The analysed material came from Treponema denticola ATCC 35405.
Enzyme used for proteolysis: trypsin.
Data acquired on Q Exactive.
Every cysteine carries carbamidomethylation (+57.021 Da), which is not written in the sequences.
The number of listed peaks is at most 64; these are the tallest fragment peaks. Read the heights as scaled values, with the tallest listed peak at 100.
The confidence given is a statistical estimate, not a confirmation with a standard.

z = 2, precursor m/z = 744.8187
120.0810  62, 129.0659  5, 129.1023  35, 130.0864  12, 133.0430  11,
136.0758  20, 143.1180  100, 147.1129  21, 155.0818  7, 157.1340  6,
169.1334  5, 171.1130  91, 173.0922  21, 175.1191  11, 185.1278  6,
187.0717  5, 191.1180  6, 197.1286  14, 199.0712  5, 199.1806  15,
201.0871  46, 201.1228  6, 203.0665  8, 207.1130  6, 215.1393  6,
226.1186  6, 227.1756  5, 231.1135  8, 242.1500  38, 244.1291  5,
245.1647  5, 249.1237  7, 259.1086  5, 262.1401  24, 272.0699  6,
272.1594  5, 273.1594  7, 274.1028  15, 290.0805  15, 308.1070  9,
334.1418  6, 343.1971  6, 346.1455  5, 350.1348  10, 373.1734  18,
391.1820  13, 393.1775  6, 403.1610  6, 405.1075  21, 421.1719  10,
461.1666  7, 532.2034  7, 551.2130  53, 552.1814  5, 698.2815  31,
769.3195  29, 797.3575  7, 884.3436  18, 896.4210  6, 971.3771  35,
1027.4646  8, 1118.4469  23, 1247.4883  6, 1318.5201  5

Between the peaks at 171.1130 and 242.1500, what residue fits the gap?
Between the peaks lies a gap of 71.0370, matching alanine (A), for which the residue mass is 71.0371.

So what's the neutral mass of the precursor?
M = (m/z − 1.00728) × 2 = 1487.623 Da.

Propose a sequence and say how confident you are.
GLAEFSDAFCEDK
How sure: firm, 99%

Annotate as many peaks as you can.
m/z 120.0810: imm. F
m/z 129.1023: y1-H2O
m/z 130.0864: y1-NH3
m/z 133.0430: imm. C(cam)
m/z 143.1180: a2
m/z 147.1129: y1
m/z 157.1340: internal LA-CO
m/z 171.1130: b2
m/z 173.0922: internal AE-CO
m/z 185.1278: internal LA
m/z 187.0717: internal DA
m/z 201.0871: internal AE
m/z 203.0665: internal SD
m/z 242.1500: b3
m/z 244.1291: y2-H2O
m/z 262.1401: y2
m/z 272.0699: internal CE-H2O
m/z 274.1028: internal SDA
m/z 290.0805: internal CE
m/z 308.1070: internal FC
m/z 334.1418: internal DAF
m/z 350.1348: internal FSD
m/z 373.1734: y3-H2O
m/z 391.1820: y3
m/z 405.1075: internal CED
m/z 421.1719: internal FSDA
m/z 551.2130: y4
m/z 698.2815: y5
m/z 769.3195: y6
m/z 884.3436: y7
m/z 971.3771: y8
m/z 1118.4469: y9
m/z 1247.4883: y10
m/z 1318.5201: y11

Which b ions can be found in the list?
b2 and b3.

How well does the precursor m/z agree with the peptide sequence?
We calculate m/z 744.8192, so the error is -0.7 ppm.

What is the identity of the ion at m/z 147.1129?
The peak at m/z 147.1129 comes from y1, that is, the last residue (K), charge 1+.